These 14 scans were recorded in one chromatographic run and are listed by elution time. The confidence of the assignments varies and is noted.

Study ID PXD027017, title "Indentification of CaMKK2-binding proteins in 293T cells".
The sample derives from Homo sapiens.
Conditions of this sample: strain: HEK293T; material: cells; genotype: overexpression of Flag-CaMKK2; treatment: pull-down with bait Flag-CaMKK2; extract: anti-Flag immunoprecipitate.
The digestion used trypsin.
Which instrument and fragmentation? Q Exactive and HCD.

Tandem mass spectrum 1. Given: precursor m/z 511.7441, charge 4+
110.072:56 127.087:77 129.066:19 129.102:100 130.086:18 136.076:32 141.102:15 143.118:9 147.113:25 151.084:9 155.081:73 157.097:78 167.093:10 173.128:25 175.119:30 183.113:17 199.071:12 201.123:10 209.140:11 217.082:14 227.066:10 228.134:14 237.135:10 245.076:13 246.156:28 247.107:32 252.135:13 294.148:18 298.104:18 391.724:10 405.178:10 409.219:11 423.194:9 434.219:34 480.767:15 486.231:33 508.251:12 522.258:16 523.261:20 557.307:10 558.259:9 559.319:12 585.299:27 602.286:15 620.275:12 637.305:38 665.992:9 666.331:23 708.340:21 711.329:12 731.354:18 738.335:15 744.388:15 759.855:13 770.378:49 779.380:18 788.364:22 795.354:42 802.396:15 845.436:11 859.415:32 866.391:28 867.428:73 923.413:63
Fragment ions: 175.119 = y1 +R, 246.156 = y2 +A, 508.251 = y10^2+, 711.329 = y13^2+ +PH[Carbamidomethyl]D, 788.364 = y15^2+ +PG, 558.259 = y16^3+ +P, 183.113 = b2-NH3, 110.072 = immonium H
Match: KADGPPGPH[Carbamidomethyl]DGGDRPSAEAR
Estimated confidence: 15%
Lower-ranked matches: KAD[Carbamidomethyl]GPPGPHDGGDRPSAEAR (10%); KADGPPGPHD[Carbamidomethyl]GGDRPSAEAR (5%)

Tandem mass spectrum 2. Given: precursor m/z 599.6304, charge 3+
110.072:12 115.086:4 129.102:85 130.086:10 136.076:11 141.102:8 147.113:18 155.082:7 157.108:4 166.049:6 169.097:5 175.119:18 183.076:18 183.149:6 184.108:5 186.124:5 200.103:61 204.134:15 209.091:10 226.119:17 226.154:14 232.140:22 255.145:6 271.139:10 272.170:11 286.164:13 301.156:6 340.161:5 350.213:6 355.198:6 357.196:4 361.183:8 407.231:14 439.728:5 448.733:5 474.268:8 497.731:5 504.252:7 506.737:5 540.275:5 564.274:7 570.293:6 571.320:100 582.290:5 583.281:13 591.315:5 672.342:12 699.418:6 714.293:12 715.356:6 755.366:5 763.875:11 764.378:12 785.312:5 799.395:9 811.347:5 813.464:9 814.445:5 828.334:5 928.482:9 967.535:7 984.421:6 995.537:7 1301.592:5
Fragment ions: 175.119 = y1 +R, 504.252 = y5, 301.156 = y6^2+ +P, 672.342 = y7 +A, 506.737 = b8^2+, 157.108 = y1-H2O, 255.145 = b2-H2O, 497.731 = b8-H2O^2+, 110.072 = immonium H
Match: K[Carbamidomethyl]SNIHC[Carbamidomethyl]NTIAPNAGSR
Estimated confidence: 20%
Lower-ranked matches: KSNIH[Carbamidomethyl]C[Carbamidomethyl]NTIAPNAGSR (10%); [Carbamidomethyl]-KSNIHC[Carbamidomethyl]NTIAPNAGSR (5%)

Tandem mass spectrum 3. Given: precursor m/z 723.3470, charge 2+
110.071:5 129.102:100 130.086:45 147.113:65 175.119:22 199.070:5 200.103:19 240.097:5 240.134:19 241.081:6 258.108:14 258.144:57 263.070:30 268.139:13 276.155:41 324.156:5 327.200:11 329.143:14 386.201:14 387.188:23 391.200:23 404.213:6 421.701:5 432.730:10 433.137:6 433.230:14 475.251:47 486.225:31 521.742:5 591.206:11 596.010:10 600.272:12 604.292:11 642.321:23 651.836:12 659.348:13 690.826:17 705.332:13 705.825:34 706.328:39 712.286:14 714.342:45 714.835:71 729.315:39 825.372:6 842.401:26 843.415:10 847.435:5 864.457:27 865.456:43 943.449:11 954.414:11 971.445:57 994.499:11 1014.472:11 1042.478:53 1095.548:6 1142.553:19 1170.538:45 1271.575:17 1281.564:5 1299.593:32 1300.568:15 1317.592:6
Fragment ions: 147.113 = y1 +K, 276.155 = y2 +E, 404.213 = y3 +Q, 475.251 = y4 +A, 604.292 = y5 +E, 600.272 = b4, 729.315 = b5 +E, 842.401 = b6 +I, 421.701 = b6^2+, 971.445 = b7 +E, 486.225 = b7^2+, 1042.478 = b8 +A, 521.742 = b8^2+, 1170.538 = b9 +Q, 129.102 = y1-H2O, 130.086 = y1-NH3, 258.144 = y2-H2O, 386.201 = y3-H2O, 387.188 = y3-NH3, 1014.472 = y8-H2O, 268.139 = b2-NH3, 712.286 = b5-NH3, 825.372 = b6-NH3, 954.414 = b7-NH3, 1281.564 = b10-H2O, 943.449 = a7, 714.342 = p-H2O^2+, 714.835 = p-NH3^2+, 200.103 = internal AQ, 240.097 = internal QE-H2O, 258.108 = internal QE, 329.143 = internal EAQ
Match: QREE[Carbamidomethyl]EIEAQEK
Estimated confidence: 45%
Lower-ranked matches: QRE[Carbamidomethyl]EEIEAQEK (20%)

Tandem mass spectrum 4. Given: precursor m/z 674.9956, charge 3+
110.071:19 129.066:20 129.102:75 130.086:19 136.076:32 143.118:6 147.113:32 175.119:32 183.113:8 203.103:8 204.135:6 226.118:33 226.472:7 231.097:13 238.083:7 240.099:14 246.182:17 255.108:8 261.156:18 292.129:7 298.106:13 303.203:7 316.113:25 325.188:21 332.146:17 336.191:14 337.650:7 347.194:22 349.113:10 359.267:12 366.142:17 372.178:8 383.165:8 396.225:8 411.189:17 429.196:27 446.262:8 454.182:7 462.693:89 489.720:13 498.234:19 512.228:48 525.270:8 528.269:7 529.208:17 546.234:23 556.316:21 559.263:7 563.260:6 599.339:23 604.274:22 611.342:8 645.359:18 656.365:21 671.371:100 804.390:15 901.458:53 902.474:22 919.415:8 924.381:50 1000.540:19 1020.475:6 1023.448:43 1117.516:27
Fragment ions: 147.113 = y1 +K, 347.194 = y3 +AE, 446.262 = y4 +V, 671.371 = y6 +PQ, 336.191 = y6^2+, 901.458 = y8 +TE, 1000.540 = y9 +V, 919.415 = y16^2+, 924.381 = b8, 462.693 = b8^2+, 1023.448 = b9 +V, 512.228 = b9^2+, 129.102 = y1-H2O, 130.086 = y1-NH3, 556.316 = y5-H2O, 563.260 = b5-H2O, 454.182 = b8-NH3^2+, 203.103 = internal TE-CO, 226.118 = internal PQ, 231.097 = internal TE, 325.188 = internal PQV, 396.225 = internal PQVA, 525.270 = internal PQVAE, 110.071 = immonium H
Match: KGHEENGD[Carbamidomethyl]VVTEPQVAEK
Estimated confidence: 15%
Lower-ranked matches: KGH[Carbamidomethyl]EENGDVVTEPQVAEK (10%)

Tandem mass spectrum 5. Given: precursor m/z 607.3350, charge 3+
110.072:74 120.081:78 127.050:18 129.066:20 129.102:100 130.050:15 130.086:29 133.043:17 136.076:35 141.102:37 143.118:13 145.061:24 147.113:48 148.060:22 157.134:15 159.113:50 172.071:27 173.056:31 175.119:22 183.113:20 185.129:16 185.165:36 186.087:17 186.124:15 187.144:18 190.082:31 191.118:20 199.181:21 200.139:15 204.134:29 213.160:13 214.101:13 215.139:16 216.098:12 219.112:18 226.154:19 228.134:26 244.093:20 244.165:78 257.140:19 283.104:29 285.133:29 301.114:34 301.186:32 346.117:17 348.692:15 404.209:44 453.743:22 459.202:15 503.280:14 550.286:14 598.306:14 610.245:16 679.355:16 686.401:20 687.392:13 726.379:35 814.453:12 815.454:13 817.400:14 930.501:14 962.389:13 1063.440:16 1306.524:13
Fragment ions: 147.113 = y1 +K, 244.165 = y2 +P, 186.124 = b1 +[Carbamidomethyl]-K, 679.355 = b5, 404.209 = b6^2+ +Q, 453.743 = b7^2+ +V, 503.280 = b8^2+ +V, 129.102 = y1-H2O, 130.086 = y1-NH3, 226.154 = y2-H2O, 141.102 = b2-H2O^2+, 346.117 = internal NC[Carbamidomethyl]A, 459.202 = internal INC[Carbamidomethyl]A, 110.072 = immonium H, 133.043 = immonium C(cam)
Match: [Carbamidomethyl]-KIQDHQVVINC[Carbamidomethyl]AIPK
Estimated confidence: 20%
Lower-ranked matches: K[Carbamidomethyl]IQDHQVVINC[Carbamidomethyl]AIPK (10%); KIQDH[Carbamidomethyl]QVVINC[Carbamidomethyl]AIPK (5%)

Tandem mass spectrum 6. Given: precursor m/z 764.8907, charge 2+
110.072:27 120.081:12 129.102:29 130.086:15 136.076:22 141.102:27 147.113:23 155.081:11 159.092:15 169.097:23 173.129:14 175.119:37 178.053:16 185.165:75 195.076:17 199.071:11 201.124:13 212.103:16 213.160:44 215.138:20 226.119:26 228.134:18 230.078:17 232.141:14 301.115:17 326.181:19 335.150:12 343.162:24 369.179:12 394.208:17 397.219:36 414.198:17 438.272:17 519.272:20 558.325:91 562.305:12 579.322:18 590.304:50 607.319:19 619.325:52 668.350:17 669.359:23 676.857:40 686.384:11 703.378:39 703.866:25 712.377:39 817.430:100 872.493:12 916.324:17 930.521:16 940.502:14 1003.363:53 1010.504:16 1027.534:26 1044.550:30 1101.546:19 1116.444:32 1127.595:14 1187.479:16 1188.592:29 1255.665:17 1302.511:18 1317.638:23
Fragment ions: 175.119 = y1 +R, 232.141 = y2 +G, 519.272 = y4 +TW, 590.304 = y5 +A, 703.378 = y6 +I, 817.430 = y7 +N, 930.521 = y8 +I, 1044.550 = y9 +N, 226.119 = b2 +[Carbamidomethyl]-AP, 1010.504 = b9, 1027.534 = y9-NH3, 326.181 = a3, 159.092 = immonium W
Match: [Carbamidomethyl]-APQMNINIATWGR
Estimated confidence: 40%
Lower-ranked matches: APQM[Carbamidomethyl]NINIATWGR (30%)

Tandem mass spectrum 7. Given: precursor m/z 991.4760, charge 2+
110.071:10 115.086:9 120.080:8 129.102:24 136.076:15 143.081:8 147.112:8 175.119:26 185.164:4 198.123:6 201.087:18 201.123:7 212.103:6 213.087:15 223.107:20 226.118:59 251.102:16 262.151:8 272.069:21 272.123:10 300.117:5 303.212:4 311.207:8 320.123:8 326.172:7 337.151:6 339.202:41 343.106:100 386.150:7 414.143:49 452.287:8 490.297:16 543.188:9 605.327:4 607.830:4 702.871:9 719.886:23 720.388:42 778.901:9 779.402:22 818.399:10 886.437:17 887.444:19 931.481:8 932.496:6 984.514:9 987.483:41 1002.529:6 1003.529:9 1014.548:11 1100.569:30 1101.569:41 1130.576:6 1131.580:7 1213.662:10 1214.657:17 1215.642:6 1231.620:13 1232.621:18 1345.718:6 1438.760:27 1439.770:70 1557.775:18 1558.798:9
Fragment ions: 175.119 = y1 +R, 303.212 = y2 +K, 818.399 = y6, 931.481 = y7 +I, 1002.529 = y8 +A, 1131.580 = y9 +Q[Deamidated], 1232.621 = y10 +T, 1345.718 = y11 +I, 1557.775 = y13 +PD, 779.402 = y13^2+, 251.102 = b2 +SY, 984.514 = y8-H2O, 320.123 = b3-H2O, 223.107 = a2, 136.076 = immonium Y
Match: SYSSPDITQ[Deamidated]AIQEEEKR
Estimated confidence: 50%
Lower-ranked matches: SYSSPDITQAIQEEEKR at M+1 (40%)
Protein match: Ubiquitin carboxyl-terminal hydrolase 8 (USP8, P40818)

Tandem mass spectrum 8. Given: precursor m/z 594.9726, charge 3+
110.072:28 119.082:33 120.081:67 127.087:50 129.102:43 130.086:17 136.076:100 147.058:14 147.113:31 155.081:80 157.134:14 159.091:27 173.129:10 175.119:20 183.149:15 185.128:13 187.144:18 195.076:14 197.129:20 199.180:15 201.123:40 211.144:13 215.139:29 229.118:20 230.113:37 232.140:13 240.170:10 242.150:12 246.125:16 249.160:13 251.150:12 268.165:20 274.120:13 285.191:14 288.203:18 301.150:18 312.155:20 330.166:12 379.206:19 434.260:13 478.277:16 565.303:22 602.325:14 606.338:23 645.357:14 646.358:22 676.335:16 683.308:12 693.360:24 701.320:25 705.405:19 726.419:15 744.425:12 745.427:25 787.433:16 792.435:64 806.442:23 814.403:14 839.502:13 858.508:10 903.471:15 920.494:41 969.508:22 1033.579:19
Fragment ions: 147.113 = y1 +K, 434.260 = y4 +SSL, 565.303 = y5 +M, 693.360 = y6 +Q, 806.442 = y7 +L, 969.508 = y8 +Y, 701.320 = b6, 814.403 = b7 +L, 129.102 = y1-H2O, 130.086 = y1-NH3, 676.335 = y6-NH3, 683.308 = b6-H2O, 136.076 = immonium Y
Match: [Carbamidomethyl]-DNAKNTLYLQMSSLK
Estimated confidence: 50%
Lower-ranked matches: DNAK[Carbamidomethyl]NTLYLQMSSLK (15%); D[Carbamidomethyl]NAKNTLYLQMSSLK (10%)

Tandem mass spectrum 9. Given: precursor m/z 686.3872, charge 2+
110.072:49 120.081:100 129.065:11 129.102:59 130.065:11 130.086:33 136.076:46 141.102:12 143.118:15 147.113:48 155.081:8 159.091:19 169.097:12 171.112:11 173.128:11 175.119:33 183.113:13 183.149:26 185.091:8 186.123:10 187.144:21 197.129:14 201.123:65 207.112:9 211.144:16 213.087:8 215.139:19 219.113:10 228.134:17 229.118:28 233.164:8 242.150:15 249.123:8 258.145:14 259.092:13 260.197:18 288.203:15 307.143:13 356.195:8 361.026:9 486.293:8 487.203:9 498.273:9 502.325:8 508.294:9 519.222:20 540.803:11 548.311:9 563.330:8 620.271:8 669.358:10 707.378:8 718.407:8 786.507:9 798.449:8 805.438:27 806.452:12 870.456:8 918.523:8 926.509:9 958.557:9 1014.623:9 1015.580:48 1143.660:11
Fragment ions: 147.113 = y1 +K, 502.325 = y4 +LLE, 786.507 = y6 +K[Carbamidomethyl]V, 1014.623 = y8 +EV, 1143.660 = y9 +E, 229.118 = b2 +DL, 487.203 = b4 +EE, 870.456 = b7 +VK[Carbamidomethyl]V, 129.102 = y1-H2O, 130.086 = y1-NH3, 258.145 = y2-H2O, 563.330 = y9-H2O^2+, 201.123 = a2
Match: DLEEVK[Carbamidomethyl]VLLEK
Estimated confidence: 75%
Lower-ranked matches: none

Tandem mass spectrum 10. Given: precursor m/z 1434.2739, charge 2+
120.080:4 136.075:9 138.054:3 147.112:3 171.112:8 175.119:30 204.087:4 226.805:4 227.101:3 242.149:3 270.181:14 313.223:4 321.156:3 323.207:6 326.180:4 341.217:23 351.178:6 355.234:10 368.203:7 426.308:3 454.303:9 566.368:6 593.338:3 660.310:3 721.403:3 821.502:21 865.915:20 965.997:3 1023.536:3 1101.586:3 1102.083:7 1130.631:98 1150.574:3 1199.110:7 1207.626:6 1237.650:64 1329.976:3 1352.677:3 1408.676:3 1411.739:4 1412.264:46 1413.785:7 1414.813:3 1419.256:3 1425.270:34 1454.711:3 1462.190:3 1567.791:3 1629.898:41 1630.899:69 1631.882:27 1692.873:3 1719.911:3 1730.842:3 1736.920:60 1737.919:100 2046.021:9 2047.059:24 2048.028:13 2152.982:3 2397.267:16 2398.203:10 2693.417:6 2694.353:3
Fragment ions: -
Match: unidentified

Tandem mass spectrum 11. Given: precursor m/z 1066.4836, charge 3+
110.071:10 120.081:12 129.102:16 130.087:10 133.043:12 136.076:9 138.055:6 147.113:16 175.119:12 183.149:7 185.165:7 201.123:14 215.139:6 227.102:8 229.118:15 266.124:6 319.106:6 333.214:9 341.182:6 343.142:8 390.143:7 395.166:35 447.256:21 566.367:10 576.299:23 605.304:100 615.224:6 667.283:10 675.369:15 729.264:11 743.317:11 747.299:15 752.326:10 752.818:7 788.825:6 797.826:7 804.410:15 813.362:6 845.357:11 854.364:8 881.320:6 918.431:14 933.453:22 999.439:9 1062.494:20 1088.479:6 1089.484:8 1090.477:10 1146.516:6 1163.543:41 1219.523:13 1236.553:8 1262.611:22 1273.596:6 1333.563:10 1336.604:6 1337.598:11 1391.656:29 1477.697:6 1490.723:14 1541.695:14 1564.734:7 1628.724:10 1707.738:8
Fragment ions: 147.113 = y1 +K, 333.214 = y3 +SV, 447.256 = y4 +N, 576.299 = y5 +E, 675.369 = y6 +V, 804.410 = y7 +E, 933.453 = y8 +E, 1062.494 = y9 +E, 1163.543 = y10 +T, 1262.611 = y11 +V, 1391.656 = y12 +E, 1490.723 = y13 +V, 266.124 = b3 +HGA, 395.166 = b4 +E, 605.304 = b6 +PL, 918.431 = b9 +PSE, 1090.477 = b10 +D[Carbamidomethyl], 1219.523 = b11 +E, 1333.563 = b12 +N, 667.283 = b12^2+, 747.299 = b13^2+ +C[Carbamidomethyl], 797.826 = b14^2+ +T, 1707.738 = b15 +L, 854.364 = b15^2+, 129.102 = y1-H2O, 130.087 = y1-NH3, 1146.516 = y10-NH3, 788.825 = b14-H2O^2+, 845.357 = b15-H2O^2+, 201.123 = internal VT, 215.139 = internal TL, 227.102 = internal EP, 229.118 = internal VE, 615.224 = internal PSED[Carbamidomethyl]E, 729.264 = internal PSED[Carbamidomethyl]EN, 110.071 = immonium H, 133.043 = immonium C(cam)
Match: HGAEPLPSED[Carbamidomethyl]ENC[Carbamidomethyl]TLVEVTEEEVENSVK
Estimated confidence: 85%
Lower-ranked matches: none
Monoisotopic mass: 3196.4354 Da | Backbone bonds with an ion: 21 of 27 | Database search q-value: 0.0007 | Protein match: Calcium/calmodulin-dependent protein kinase kinase 2 (CAMKK2, Q96RR4) | Residues the ladder does not order: H1-A3, P5-L6, P7-E9, S26-V27

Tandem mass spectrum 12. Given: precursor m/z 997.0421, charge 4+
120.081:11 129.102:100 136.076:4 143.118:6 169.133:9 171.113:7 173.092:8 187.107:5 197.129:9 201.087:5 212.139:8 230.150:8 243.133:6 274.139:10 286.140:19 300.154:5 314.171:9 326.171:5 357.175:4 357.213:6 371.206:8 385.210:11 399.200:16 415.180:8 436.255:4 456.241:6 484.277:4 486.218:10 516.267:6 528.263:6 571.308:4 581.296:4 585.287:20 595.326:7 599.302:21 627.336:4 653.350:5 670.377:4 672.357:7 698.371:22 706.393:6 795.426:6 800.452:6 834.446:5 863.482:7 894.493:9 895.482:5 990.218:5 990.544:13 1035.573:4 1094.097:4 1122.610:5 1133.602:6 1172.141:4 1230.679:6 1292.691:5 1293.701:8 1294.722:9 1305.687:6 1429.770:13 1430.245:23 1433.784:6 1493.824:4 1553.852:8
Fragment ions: 171.113 = b2 +AV, 286.140 = b3 +D, 385.210 = b4 +V, 456.241 = b5 +A, 585.287 = b6 +E, 698.371 = b7 +L, 795.426 = b8 +P, 894.493 = b9 +V, 1292.691 = b13, 129.102 = y1-H2O, 143.118 = a2, 357.213 = a4, 670.377 = a7, 300.154 = internal VAE, 314.171 = internal VDV, 399.200 = internal PPGF, 415.180 = internal DVAE, 436.255 = internal PPIQ, 595.326 = internal PVPPGF, 120.081 = immonium F, 1293.701 = b13 M+1
Match: AVDVAELPVPPGFPPIQGLEATK[Carbamidomethyl]PTQQSLVGVLETAMK
Estimated confidence: 10%
Lower-ranked matches: AVDVAELPVPPGFPPIQGLE[Carbamidomethyl]ATKPTQQSLVGVLETAMK (10%); AVDVAELPVPPGFPPIQGLEATKPTQQSLVGVLE[Carbamidomethyl]TAMK (10%); AVDVAELPVPPGFPPIQGLEATKPTQQSLVGVLETAM[Carbamidomethyl]K (5%)

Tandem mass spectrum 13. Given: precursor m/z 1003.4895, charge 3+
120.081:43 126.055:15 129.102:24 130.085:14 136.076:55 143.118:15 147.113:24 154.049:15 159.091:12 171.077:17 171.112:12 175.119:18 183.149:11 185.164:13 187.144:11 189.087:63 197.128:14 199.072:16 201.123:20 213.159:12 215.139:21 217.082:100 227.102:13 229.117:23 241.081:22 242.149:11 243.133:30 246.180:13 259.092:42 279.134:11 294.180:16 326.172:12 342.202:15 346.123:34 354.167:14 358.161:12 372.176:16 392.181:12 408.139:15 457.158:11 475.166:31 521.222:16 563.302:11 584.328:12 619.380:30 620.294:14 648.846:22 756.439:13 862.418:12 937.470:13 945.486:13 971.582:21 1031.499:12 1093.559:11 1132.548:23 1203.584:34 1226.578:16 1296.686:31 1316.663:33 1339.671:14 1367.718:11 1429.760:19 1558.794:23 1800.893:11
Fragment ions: 147.113 = y1 +K, 246.180 = y2 +V, 619.380 = y5 +PYI, 756.439 = y6 +H, 1031.499 = y8 +C[Carbamidomethyl]D, 1132.548 = y9 +T, 1203.584 = y10 +A, 1316.663 = y11 +L, 1429.760 = y12 +I, 1558.794 = y13 +E, 217.082 = b2 +SE, 346.123 = b3 +E, 475.166 = b4 +E, 129.102 = y1-H2O, 130.085 = y1-NH3, 199.072 = b2-H2O, 457.158 = b4-H2O, 189.087 = a2, 185.164 = internal IV-CO, 201.123 = internal VE-CO, 213.159 = internal IV, 215.139 = internal EL-CO, 229.117 = internal VE, 241.081 = internal EE-H2O, 243.133 = internal EL, 259.092 = internal EE, 342.202 = internal IVE, 354.167 = internal EEL-H2O, 358.161 = internal LED, 372.176 = internal EEL, 392.181 = internal DYI, 408.139 = internal EDY, 521.222 = internal LEDY, 136.076 = immonium Y
Match: SEEELEDYIVEIEILATC[Carbamidomethyl]DHPYIVK at M+1
Estimated confidence: 99%
Lower-ranked matches: none
Monoisotopic mass: 3006.4420 Da | Backbone bonds with an ion: 13 of 24 | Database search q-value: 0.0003 | Protein match: Serine/threonine-protein kinase 10 (STK10, O94804) | Residues the ladder does not order: S1-E2, L5-I12, C18-D19, P21-I23

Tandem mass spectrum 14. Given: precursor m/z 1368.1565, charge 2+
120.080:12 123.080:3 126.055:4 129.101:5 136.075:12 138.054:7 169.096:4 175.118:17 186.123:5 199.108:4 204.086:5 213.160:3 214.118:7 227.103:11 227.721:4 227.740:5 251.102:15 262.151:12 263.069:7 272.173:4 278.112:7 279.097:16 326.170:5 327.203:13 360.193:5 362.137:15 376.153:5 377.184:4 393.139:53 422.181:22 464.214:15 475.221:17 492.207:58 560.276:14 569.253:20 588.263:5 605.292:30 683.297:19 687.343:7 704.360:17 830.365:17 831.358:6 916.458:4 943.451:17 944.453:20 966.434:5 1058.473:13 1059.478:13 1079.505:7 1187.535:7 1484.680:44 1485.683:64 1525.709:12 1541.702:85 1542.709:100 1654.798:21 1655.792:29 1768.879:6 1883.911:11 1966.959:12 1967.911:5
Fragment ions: 175.118 = y1 +R, 262.151 = y2 +S, 422.181 = y3 +C[Carbamidomethyl], 569.253 = y4 +F, 683.297 = y5 +N, 830.365 = y6 +F, 943.451 = y7 +L, 1058.473 = y8 +D, 1484.680 = y12, 1541.702 = y13 +G, 1654.798 = y14 +L, 279.097 = b2 +DY, 393.139 = b3 +N, 492.207 = b4 +V, 605.292 = b5 +L, 704.360 = b6 +V, 966.434 = b8 +M[Oxidation]D, 1079.505 = b9 +L, 588.263 = b5-NH3, 687.343 = b6-NH3, 251.102 = a2, 464.214 = a4, 186.123 = internal NV-CO, 213.160 = internal VL, 214.118 = internal NV, 263.069 = internal M[Oxidation]D, 278.112 = internal YN, 327.203 = internal NVL, 360.193 = internal LVM[Oxidation], 362.137 = internal VM[Oxidation]D, 376.153 = internal M[Oxidation]DL, 377.184 = internal YNV, 475.221 = internal LVM[Oxidation]D, 120.080 = immonium F, 136.075 = immonium Y, 944.453 = y7 M+1, 1059.478 = y8 M+1, 1485.683 = y12 M+1, 1542.709 = y13 M+1, 1655.792 = y14 M+1
Match: DYNVLVM[Oxidation]DLLGPSLEDLFNFC[Carbamidomethyl]SR at M+2
Estimated confidence: 99%
Lower-ranked matches: none
Monoisotopic mass: 2732.2826 Da | Backbone bonds with an ion: 17 of 22 | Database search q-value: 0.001 | Protein match: Casein kinase I isoform alpha (CSNK1A1, P48729) | Residues the ladder does not order: D1-Y2, M7-D8, P12-E15